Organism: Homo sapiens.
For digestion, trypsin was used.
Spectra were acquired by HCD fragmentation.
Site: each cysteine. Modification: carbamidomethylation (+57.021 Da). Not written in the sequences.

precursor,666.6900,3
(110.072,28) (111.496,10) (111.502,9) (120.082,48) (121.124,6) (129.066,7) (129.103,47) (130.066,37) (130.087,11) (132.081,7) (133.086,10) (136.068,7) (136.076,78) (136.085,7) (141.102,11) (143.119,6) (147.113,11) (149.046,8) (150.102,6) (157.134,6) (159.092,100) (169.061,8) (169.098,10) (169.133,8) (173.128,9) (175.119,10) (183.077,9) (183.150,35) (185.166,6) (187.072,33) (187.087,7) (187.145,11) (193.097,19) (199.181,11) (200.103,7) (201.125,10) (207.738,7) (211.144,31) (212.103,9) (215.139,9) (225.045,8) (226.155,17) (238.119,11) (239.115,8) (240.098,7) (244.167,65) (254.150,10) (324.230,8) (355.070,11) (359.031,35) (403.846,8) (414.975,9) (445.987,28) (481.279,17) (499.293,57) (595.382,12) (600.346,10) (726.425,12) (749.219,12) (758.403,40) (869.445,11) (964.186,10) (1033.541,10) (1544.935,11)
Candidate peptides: {"PLLTGLMWAQQGTTPGTPK isolated at M+1": 0.90}
Modified residues: none
Elemental formula: C90H145N23O26S
Share of listed intensity explained: 43%
Cleavages seen: 9 of 18
Source protein: Mannosyl-oligosaccharide glucosidase (MOGS, Q13724)
Taxon: Homo sapiens
Explained peaks: 159.09: Imm-W, 244.17: y2, 499.29: y5, 129.10: y1-H2O, 758.40: y8, 183.15: a2, 211.14: b2, 226.16: y2-H2O, 481.28: y5-H2O, 595.38: b6, 726.43: b7, 130.09: y1-NH3, 147.11: y1, 869.45: y9-NH3, 600.35: y6, 324.23: b3